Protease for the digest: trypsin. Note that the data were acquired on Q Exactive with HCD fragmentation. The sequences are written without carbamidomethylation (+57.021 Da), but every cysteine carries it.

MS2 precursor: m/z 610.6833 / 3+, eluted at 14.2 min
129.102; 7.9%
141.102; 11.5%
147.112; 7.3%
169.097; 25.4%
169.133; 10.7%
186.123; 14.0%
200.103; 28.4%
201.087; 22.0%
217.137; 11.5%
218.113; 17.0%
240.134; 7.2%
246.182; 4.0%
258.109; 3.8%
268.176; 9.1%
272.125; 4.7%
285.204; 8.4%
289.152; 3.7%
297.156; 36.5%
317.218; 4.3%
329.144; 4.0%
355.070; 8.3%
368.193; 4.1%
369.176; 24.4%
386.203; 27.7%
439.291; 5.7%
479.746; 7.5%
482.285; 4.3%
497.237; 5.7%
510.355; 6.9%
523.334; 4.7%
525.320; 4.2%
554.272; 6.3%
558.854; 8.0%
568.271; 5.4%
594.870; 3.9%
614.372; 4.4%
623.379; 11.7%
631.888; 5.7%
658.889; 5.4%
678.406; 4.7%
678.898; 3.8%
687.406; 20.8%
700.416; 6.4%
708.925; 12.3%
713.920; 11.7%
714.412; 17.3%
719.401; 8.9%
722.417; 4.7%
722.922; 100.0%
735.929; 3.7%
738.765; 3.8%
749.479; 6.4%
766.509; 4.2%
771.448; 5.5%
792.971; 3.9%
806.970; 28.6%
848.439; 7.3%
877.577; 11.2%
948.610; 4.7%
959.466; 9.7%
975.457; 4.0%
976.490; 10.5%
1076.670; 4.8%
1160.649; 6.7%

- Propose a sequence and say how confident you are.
  KRPKPAAKPAAEQAPAQA, probability 0.99

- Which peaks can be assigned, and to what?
  218.11	y2
289.15	y3
386.20	y4
285.20	b2
510.36	b4
749.48	b7
877.58	b8
439.29	b8^2
523.33	b10^2
558.85	b11^2
623.38	b12^2
687.41	b13^2
722.92	b14^2
771.45	b15^2
806.97	b16^2
200.10	y2-H2O
201.09	y2-NH3
272.13	y3-NH3
368.19	y4-H2O
369.18	y4-NH3
568.27	y6-NH3
268.18	b2-NH3
614.37	b12-H2O^2
678.41	b13-H2O^2
678.90	b13-NH3^2
713.92	b14-H2O^2
714.41	b14-NH3^2
141.10	int. PA-CO
169.10	int. PA
240.13	int. PAA
258.11	int. EQ
297.16	int. QAP
329.14	int. AEQ
497.24	int. PAAEQ